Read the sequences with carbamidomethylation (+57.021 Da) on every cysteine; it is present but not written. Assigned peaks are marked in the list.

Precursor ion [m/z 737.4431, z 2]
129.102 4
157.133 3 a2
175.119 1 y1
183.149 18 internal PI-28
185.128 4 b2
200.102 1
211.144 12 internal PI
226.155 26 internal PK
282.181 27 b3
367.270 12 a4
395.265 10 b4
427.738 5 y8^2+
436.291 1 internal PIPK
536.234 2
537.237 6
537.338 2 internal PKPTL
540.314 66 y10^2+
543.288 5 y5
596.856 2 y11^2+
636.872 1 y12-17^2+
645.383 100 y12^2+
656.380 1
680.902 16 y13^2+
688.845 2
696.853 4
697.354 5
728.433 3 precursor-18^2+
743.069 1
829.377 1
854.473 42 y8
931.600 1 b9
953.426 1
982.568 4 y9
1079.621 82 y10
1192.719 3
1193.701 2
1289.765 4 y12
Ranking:
* LAPIPKPTLPSPSR	99%
Modified residues: none
Theoretical neutral mass: 1472.8715 Da
Precursor error: +0.1 ppm
Explained intensity: 93%
Residues whose order the peaks leave open: P7-L9, P10-S13

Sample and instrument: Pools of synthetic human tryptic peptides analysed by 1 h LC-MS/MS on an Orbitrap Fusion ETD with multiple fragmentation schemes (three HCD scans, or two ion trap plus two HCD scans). Experimental condition: run type: standard. Fragmentation = HCD. Sample: chemically synthesised peptides.